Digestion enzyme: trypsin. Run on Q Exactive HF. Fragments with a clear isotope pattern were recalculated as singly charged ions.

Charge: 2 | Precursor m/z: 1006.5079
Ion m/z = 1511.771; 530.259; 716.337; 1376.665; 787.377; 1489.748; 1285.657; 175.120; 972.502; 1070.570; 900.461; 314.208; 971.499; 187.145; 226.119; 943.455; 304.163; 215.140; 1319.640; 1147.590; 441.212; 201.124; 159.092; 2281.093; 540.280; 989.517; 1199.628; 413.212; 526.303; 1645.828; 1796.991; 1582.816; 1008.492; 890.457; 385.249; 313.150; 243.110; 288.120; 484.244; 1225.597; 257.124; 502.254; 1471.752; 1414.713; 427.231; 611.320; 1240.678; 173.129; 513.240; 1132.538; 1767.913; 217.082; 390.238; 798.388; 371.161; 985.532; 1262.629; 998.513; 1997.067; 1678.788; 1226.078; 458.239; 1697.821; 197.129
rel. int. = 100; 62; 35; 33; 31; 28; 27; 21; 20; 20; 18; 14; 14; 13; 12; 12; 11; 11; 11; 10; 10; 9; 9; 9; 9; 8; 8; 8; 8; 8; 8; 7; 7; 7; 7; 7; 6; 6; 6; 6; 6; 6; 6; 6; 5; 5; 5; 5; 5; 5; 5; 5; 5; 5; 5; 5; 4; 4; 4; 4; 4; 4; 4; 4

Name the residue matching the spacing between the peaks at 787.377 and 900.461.
Gap of 113.084 observed, consistent with residue mass 113.084 for leucine or isoleucine (L/I).

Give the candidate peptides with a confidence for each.
TLTDAPQSQVALAWPEER (confidence 0.99)

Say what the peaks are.
* 175.120 = y1
* 304.163 = y2
* 530.259 = y4
* 716.337 = y5
* 787.377 = y6
* 900.461 = y7
* 971.499 = y8
* 1070.570 = y9
* 1285.657 = y11
* 215.140 = b2
* 502.254 = b5
* 197.129 = b2-H2O
* 484.244 = b5-H2O
* 187.145 = a2
* 288.120 = int(TDA)
* 313.150 = int(PQS)
* 441.212 = int(PQSQ)
* 540.280 = int(PQSQV)
* 611.320 = int(PQSQVA)
* 159.092 = imm(W)

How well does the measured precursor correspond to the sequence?
The error is +0.1 ppm, given a calculated m/z of 1006.5078.

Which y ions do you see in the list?
y1, y2, y4, y5, y6, y7, y8, y9 and y11.

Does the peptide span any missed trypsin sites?
There are none.